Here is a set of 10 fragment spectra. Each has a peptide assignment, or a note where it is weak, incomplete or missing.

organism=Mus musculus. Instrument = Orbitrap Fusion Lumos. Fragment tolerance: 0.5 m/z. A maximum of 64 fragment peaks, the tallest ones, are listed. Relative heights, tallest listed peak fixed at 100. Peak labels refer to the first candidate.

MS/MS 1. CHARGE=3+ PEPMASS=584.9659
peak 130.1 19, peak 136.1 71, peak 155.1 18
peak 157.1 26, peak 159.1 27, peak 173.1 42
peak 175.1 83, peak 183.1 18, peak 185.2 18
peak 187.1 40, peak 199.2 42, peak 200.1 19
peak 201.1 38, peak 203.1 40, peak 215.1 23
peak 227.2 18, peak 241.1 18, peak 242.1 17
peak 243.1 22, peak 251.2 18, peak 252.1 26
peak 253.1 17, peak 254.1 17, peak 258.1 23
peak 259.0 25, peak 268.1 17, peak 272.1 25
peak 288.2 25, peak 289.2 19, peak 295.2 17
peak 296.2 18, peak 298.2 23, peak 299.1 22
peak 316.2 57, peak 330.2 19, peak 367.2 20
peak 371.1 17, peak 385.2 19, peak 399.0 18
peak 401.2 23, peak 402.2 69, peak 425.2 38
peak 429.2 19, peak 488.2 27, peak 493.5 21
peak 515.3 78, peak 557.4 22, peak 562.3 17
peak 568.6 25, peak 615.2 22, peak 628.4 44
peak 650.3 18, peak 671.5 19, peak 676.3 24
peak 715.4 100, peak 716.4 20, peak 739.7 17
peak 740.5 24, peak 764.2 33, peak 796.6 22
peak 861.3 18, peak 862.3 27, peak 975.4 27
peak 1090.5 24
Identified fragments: none
What it could be: no reliable match

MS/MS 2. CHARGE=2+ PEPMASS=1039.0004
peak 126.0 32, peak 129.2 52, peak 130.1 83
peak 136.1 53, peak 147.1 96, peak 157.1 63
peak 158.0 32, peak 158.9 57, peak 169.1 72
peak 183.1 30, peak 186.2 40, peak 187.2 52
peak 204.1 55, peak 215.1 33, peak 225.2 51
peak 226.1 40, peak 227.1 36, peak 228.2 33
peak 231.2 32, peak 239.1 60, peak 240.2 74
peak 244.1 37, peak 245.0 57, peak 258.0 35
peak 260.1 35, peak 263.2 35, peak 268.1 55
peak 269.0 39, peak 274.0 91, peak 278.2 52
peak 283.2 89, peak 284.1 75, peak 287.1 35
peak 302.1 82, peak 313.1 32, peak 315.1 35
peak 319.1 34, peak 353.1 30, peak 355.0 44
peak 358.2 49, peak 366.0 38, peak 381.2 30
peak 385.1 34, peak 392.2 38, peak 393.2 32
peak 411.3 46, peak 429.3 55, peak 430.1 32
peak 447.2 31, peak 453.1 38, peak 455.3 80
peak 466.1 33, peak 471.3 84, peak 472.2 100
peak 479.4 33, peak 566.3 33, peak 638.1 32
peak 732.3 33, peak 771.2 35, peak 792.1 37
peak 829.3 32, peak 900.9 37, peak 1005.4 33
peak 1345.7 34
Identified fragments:
129.2 y_1-H2O+
136.1 imm. Y
147.1 y_1+
260.1 y_2+
287.1 b_2+
472.2 b_4+
732.3 b_6+
829.3 b_7+
1005.4 y_8+
What it could be:
#1 (ac)-EDGKPYPKIIAS(ph)VNT(ph)IK picked at isotope +2, probability 98%
Mods: acetylation on the N-terminus, phosphorylation on S12 and phosphorylation on T15; Calculated monoisotopic mass: 2073.9789 Da; Bonds covered: 7 of 16

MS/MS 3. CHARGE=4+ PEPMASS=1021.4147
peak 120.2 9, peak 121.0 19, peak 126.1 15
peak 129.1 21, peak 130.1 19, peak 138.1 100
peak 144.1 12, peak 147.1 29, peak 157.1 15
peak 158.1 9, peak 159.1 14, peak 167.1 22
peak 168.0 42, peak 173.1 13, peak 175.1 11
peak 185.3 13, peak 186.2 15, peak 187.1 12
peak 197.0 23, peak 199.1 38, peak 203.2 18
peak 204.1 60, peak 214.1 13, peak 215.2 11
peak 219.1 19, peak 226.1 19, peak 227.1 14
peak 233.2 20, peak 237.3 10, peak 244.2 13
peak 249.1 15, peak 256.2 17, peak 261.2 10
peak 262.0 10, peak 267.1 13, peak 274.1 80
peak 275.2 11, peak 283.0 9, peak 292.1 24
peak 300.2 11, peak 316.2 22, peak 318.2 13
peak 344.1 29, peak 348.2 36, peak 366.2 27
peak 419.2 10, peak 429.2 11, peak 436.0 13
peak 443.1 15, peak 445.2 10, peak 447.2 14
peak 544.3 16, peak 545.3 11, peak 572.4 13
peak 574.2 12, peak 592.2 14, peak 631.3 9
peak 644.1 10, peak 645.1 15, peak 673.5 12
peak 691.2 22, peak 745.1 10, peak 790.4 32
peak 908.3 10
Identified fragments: none
What it could be: no confident match

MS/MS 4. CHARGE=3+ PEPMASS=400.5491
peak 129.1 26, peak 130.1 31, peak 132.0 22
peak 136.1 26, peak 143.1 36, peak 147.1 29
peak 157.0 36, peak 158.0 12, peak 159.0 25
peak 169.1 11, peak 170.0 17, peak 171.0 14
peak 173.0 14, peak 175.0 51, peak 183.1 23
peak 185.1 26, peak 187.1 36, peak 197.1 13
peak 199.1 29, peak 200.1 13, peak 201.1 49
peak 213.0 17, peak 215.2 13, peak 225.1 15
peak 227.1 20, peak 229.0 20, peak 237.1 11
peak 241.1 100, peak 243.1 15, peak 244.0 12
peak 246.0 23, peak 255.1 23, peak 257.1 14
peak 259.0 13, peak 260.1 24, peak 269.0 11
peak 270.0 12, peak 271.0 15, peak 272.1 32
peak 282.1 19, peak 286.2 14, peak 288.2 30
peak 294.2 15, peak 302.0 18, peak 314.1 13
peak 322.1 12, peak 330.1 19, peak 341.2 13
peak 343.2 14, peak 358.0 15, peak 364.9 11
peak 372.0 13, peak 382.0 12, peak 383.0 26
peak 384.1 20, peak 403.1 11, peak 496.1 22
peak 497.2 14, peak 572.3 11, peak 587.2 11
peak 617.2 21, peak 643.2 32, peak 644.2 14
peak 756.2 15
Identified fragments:
157.0 y_1-H2O+
175.0 y_1+
241.1 b_3++
What it could be:
#1 (ac)-T(ph)KEIFIAVR picked at isotope +1, probability 65%

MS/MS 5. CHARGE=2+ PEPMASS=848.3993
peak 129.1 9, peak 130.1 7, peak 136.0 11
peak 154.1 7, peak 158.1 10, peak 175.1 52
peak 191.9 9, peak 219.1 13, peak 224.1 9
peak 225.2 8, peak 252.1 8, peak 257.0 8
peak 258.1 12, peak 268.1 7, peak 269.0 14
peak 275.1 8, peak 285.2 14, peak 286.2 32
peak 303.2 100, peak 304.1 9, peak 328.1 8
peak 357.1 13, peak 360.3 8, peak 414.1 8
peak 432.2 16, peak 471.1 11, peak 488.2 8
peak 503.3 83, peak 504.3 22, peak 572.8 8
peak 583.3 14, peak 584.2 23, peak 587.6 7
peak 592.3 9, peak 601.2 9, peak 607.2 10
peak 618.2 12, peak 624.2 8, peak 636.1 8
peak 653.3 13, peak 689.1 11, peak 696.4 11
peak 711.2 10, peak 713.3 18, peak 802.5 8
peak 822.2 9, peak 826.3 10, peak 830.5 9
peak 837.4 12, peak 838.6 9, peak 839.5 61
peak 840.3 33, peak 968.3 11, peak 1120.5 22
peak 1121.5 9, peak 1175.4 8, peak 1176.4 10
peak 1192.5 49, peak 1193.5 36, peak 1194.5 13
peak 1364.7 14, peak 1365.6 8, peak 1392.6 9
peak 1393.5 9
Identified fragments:
158.1 y_1-NH3+
175.1 y_1+
285.2 y_2-H2O+
286.2 y_2-NH3+
303.2 y_2+
488.2 b_7-H2O++
503.3 y_4+
504.3 y_4+ isotope
584.2 b_4+
696.4 b_5-NH3+
713.3 b_5+
802.5 y_7+
839.5 precursor-H2O++
1175.4 b_9-H2O+
1176.4 b_9-NH3+
1393.5 b_11+
What it could be:
#1 (ac)-VS(ph)FKET(ph)VTVSLQR, probability 40%
#2 (ac)-VSFKET(ph)VT(ph)VSLQR, probability 15%
#3 (ac)-VSFKETVT(ph)VS(ph)LQR, probability 5%
#4 LSRY(ph)QQFKDFQR, probability 5%

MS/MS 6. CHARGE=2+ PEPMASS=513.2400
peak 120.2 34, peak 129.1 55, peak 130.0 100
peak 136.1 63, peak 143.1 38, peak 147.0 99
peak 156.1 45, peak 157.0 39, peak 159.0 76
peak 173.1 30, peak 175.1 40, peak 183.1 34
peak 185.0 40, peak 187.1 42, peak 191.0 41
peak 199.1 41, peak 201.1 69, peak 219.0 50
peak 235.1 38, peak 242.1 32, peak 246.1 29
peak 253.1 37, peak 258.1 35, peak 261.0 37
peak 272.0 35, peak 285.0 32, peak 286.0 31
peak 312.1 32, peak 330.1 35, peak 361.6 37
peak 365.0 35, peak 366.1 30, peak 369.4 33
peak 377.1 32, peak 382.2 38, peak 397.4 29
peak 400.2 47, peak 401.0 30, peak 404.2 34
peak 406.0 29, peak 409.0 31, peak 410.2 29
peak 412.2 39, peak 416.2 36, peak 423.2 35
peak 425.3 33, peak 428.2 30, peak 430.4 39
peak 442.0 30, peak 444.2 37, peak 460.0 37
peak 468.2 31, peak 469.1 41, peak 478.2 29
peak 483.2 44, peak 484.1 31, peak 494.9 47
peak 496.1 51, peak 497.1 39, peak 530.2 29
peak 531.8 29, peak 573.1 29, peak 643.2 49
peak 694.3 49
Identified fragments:
147.0 y_1+
173.1 a_2+
201.1 b_2+
261.0 y_2+
460.0 y_4+
468.2 b_5-H3PO4+
469.1 b_4+
694.3 b_6+
What it could be:
#1 EATS(ph)PKANK, probability 60%
#2 EVGRT(ph)AANK, probability 15%
#3 EAT(ph)SPKANK, probability 15%

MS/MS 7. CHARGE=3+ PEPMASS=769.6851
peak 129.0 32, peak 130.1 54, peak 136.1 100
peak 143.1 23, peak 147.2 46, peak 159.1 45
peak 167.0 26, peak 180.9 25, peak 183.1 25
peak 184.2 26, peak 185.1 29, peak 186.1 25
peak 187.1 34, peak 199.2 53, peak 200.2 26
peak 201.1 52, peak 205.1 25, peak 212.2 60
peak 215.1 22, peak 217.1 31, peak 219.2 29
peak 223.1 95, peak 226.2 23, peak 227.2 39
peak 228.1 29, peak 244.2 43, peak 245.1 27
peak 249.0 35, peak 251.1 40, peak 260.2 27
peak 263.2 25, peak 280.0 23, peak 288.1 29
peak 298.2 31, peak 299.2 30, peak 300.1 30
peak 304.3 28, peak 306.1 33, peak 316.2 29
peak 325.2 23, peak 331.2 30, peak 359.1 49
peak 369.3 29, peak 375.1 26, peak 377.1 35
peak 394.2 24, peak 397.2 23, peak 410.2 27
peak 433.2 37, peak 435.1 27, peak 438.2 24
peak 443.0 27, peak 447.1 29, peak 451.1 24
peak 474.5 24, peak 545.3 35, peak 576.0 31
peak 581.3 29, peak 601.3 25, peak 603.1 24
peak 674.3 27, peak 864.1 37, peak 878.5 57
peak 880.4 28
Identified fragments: none
What it could be: none found

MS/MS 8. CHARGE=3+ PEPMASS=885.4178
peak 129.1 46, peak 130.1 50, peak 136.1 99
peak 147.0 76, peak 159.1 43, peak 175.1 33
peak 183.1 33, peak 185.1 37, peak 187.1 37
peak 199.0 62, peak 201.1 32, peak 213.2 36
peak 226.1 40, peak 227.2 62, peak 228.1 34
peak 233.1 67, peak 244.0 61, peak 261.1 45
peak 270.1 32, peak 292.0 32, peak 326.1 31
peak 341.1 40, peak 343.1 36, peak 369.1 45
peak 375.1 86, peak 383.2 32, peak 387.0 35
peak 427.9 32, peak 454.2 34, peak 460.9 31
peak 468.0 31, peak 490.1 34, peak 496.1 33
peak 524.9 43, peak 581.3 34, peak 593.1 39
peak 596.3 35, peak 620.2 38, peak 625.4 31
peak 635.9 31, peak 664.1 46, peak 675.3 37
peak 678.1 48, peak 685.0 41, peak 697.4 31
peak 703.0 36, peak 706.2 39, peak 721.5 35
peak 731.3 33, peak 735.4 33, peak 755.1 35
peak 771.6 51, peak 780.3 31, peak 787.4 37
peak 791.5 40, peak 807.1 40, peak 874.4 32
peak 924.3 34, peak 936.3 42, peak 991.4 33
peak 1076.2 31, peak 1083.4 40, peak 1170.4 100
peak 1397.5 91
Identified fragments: none
What it could be: unknown

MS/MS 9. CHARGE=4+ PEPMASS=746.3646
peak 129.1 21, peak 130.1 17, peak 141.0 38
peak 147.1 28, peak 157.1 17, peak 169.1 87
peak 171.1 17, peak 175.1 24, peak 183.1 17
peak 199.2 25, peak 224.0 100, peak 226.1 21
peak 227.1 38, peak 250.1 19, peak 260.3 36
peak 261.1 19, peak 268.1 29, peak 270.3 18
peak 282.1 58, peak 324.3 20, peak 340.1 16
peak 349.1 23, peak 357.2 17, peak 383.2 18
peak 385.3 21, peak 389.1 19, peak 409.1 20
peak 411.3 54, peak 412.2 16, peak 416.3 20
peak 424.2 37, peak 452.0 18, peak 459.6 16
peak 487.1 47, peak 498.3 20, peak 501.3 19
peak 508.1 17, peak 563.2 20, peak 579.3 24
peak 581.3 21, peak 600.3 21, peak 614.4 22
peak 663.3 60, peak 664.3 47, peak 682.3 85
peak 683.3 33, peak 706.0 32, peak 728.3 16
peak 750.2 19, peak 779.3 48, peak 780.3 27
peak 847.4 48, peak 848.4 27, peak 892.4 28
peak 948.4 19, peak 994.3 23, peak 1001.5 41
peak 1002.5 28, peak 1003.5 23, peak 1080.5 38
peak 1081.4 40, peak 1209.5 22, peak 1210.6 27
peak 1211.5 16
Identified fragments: none
What it could be: no reliable match

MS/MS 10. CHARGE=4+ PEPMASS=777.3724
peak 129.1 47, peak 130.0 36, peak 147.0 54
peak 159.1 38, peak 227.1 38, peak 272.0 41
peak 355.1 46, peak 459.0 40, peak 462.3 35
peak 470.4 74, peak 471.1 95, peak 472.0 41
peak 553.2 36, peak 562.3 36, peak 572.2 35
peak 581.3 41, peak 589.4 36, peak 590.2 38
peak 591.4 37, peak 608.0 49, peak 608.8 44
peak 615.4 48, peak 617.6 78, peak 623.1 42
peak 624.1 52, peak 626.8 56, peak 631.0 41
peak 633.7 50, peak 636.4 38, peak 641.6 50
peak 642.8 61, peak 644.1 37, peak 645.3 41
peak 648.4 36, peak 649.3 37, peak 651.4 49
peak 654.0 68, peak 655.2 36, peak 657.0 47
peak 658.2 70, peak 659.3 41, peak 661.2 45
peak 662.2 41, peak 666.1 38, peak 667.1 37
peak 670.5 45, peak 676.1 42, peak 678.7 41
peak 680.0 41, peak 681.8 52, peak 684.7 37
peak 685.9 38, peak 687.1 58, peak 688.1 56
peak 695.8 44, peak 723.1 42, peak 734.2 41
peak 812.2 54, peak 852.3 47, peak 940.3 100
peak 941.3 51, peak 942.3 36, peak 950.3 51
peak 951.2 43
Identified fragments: none
What it could be: no reliable match